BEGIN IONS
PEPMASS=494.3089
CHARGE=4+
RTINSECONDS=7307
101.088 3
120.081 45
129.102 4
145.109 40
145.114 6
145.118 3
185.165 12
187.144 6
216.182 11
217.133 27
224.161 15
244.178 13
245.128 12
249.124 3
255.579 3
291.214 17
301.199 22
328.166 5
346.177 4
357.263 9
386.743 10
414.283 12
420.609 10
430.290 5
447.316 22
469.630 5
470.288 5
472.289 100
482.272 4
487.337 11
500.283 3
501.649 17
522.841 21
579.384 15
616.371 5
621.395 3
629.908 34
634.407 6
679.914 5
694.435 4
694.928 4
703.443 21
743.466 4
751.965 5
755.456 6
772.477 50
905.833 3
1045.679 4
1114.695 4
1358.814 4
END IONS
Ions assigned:
291.214,y1
447.316,y2
224.161,y2^2
772.477,y5
386.743,y5^2
522.841,y6^2
579.384,y7^2
629.908,y8^2
703.443,y9^2
751.965,y10^2
501.649,y10^3
244.178,b1
357.263,b2
472.289,b3
430.290,y2-17
755.456,y5-17
621.395,y8-17^2
694.435,y9-18^2
694.928,y9-17^2
216.182,a1
217.133,internal-PF-28
245.128,internal-PF
249.124,internal-FT
328.166,internal-PFT-18
346.177,internal-PFT
482.272,internal-PLDR
487.337,internal-TIK(itraq4)
634.407,internal-FTIK(itraq4)
120.081,imm. F
145.109,tag ion
Call: (itraq4)-VLDPFTIK(itraq4)PLDRK(itraq4) (99%)
PTMs: an iTRAQ 4-plex tag on the N-terminus, an iTRAQ 4-plex tag on K8 and an iTRAQ 4-plex tag on K13
Monoisotopic mass: 1973.2039 Da
Precursor mass error: +1.3 ppm
Intensity explained: 81%
Cleavages seen: 10 of 12
Protein: Transketolase (Tkt, P40142)
Position in protein: 531-543
Taxon: Mus musculus
Stretches of unproven order: P9-D11

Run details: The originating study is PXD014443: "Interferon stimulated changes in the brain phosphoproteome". Organism of origin: Mus musculus. Sample details: material: primary astrocytes; extract: singly phosphorylated peptides; fraction: 2. Digest: trypsin. Source instrument: Q Exactive.